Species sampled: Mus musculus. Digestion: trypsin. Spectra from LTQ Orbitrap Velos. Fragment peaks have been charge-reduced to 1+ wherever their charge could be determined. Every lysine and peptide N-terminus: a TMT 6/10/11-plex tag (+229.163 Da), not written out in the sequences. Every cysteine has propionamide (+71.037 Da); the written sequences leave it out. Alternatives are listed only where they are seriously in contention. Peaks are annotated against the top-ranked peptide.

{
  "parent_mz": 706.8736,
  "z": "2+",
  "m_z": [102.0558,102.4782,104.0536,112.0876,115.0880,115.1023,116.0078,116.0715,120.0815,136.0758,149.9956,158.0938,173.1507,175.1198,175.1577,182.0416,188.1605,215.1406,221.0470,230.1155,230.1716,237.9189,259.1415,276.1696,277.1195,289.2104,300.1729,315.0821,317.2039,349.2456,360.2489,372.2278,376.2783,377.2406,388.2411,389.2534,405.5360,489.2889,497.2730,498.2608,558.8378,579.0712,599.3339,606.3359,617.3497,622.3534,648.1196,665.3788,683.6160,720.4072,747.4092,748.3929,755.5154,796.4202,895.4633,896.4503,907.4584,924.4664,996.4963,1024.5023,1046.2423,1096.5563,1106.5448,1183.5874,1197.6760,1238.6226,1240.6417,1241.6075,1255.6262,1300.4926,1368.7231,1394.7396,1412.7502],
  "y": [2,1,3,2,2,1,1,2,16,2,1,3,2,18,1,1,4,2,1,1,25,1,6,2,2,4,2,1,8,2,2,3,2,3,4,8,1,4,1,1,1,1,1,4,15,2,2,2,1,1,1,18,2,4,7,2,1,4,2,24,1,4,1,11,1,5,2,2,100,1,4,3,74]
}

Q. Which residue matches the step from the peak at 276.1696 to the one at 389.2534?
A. The difference is 113.0838, which corresponds to leucine or isoleucine (L/I), residue mass 113.0841.

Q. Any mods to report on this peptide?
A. The answer is no.

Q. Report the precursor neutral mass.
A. 1411.733 Da. Working: subtract the proton mass 1.00728 from the m/z, then multiply by 2.

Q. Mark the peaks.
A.
175.12 → y1 +R
276.17 → y2 +T
389.25 → y3 +L
924.47 → y7
1096.56 → y9 +AT
317.20 → b1 +S
388.24 → b2 +A
489.29 → b3 +T
617.35 → b4 +Q
748.39 → b5 +M
895.46 → b6 +F
1024.50 → b7 +E
158.09 → y1-NH3
259.14 → y2-NH3
372.23 → y3-NH3
599.33 → b4-H2O
289.21 → a1
360.25 → a2
1412.75 → precursor
102.06 → imm E
104.05 → imm M
112.09 → imm R-NH3
120.08 → imm F
230.17 → whole tag

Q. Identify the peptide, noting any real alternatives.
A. SATQMFELTR - firm

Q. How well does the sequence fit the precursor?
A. The computed m/z is 706.8739; the error is therefore -0.4 ppm.

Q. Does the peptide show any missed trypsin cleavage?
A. Zero missed sites.

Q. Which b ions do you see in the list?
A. b1, b2, b3, b4, b5, b6 and b7.